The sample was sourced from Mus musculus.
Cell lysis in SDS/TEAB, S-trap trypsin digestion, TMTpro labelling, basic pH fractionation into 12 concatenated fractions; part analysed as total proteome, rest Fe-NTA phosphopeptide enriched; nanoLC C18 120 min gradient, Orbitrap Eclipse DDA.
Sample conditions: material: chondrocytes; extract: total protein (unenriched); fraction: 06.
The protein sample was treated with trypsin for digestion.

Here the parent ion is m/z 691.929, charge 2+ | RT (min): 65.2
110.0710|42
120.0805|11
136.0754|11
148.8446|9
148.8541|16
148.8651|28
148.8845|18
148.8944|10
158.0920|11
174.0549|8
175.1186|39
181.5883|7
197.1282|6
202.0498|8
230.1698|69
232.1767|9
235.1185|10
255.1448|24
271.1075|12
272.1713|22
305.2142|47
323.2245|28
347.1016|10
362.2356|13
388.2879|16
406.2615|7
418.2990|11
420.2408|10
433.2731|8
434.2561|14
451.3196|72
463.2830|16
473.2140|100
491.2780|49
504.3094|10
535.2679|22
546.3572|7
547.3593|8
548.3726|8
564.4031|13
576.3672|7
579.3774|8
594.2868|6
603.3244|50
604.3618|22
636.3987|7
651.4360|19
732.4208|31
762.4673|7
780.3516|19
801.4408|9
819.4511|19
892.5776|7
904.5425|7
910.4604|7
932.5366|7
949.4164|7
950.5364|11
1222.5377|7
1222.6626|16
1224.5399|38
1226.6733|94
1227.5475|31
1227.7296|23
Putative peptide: (+304.21)-GEIQSLK(+304.21) (prob. 99%)
Mods: a TMTpro tag on the N-terminus and a TMTpro tag on K7
Matched intensity: 27%
Cleavages seen: 6 of 6
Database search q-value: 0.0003
Measured neutral mass: 1381.843 Da
Stretches of unproven order: none
Explained peaks: 305.2142 tag ion; 362.2356 b1+; 451.3196 y1+; 463.2830 a2+; 491.2780 b2+; 564.4031 y2+; 576.3672 a3+; 604.3618 b3+; 651.4360 y3+; 732.4208 b4+; 762.4673 y4-NH3+; 801.4408 b5-H2O+; 819.4511 b5+; 892.5776 y5+; 904.5425 a6+; 932.5366 b6+